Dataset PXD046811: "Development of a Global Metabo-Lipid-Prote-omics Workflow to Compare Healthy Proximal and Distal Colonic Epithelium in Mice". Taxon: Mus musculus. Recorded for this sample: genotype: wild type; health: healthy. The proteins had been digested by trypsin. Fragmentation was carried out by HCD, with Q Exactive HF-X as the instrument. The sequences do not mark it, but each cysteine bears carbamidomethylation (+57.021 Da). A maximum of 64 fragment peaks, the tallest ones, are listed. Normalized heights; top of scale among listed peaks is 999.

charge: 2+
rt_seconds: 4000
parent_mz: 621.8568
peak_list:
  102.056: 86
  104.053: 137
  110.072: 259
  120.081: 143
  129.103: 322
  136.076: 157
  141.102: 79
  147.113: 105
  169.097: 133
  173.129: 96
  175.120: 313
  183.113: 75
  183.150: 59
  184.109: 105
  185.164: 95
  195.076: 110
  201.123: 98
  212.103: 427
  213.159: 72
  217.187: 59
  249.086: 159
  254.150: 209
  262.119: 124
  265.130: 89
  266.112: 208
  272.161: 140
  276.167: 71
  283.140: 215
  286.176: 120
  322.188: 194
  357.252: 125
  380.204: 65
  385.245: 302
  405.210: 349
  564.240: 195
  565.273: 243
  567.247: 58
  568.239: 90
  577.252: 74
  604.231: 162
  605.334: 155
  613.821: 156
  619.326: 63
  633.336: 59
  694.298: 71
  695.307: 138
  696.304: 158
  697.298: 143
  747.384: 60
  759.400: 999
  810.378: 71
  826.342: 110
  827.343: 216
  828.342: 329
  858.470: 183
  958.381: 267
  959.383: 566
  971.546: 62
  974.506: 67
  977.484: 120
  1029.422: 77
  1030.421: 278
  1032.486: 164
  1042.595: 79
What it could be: {"VTALVPSESAIR": 0.90}
Elemental formula: C54H95N15O18
Calculated mass: 1241.6980 Da
Error: +0.9 ppm
Protein match: Stabilin-1 (Stab1, Q8R4Y4)
Annotation:
175.120 y1
759.400 y7
380.204 y7(2+)
858.470 y8
971.546 y9
1042.595 y10
201.123 b2
272.161 b3
385.245 b4
183.113 b2-H2O
254.150 b3-H2O
173.129 a2
357.252 a4
286.176 int. TAL
102.056 imm. E